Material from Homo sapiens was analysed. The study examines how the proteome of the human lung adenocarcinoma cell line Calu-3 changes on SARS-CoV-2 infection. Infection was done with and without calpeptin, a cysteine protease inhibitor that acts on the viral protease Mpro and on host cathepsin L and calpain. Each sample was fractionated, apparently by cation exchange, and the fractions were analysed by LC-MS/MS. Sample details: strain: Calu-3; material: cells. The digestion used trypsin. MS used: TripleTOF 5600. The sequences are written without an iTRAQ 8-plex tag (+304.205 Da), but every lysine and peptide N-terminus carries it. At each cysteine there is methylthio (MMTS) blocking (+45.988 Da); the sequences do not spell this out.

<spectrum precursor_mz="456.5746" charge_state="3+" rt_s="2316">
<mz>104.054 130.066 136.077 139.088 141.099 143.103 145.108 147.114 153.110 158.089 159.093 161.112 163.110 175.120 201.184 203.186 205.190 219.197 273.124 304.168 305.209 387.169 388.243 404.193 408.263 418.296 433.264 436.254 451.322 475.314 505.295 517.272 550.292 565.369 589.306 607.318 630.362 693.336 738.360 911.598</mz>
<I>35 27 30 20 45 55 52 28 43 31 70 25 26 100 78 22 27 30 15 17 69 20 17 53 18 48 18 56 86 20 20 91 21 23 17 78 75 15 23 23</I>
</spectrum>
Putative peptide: MNGMLLNDR
Match probability: 99%
Formula: C49[13C]7H98N17[15N]O17S2; Calculated mass: 1366.7004 Da; Precursor mass error: +1.2 ppm; Matched intensity: 39%; Cleavages seen: 7 of 8; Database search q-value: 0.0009
Peak assignments: 104.054 [immonium M]; 175.120 [y1]; 273.124 [y2-NH3]; 387.169 [y3-NH3]; 404.193 [y3]; 408.263 [a1]; 436.254 [b1]; 517.272 [y4]; 550.292 [b2]; 589.306 [b3-H2O]; 607.318 [b3]; 630.362 [y5]; 738.360 [b4]